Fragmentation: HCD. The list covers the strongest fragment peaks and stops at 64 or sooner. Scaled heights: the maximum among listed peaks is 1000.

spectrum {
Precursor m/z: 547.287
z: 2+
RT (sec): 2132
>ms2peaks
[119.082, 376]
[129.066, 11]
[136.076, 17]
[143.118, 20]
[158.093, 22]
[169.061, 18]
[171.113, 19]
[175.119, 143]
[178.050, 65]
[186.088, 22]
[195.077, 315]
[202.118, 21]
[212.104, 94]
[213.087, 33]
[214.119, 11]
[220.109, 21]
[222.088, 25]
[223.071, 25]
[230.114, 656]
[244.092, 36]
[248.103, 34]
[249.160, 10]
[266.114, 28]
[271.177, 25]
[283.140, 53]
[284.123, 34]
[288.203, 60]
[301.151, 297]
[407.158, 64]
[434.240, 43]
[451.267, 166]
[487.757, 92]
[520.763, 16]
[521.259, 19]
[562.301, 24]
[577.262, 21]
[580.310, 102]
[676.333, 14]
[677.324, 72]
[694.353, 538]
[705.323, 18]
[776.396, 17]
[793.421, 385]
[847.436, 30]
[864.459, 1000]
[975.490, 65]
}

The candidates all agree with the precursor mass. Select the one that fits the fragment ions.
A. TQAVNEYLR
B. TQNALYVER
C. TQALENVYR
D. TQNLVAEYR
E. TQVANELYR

Best fit: A

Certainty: 99%
Peak assignments:
y1 175.119
y2 288.203
y3 451.267
y4 580.310
y5 694.353
y6 793.421
y7 864.459
b2 230.114
b3 301.151
y1-NH3 158.093
y2-NH3 271.177
y3-NH3 434.240
y4-H2O 562.301
y5-NH3 677.324
y6-NH3 776.396
y7-NH3 847.436
y8-NH3 975.490
y8-H2O++ 487.757
b2-H2O 212.104
b2-NH3 213.087
b3-H2O 283.140
b3-NH3 284.123
a2 202.118
int AV-CO 143.118
int AV 171.113
int VN 214.119
int NE 244.092
int NEY 407.158
imm(Y) 136.076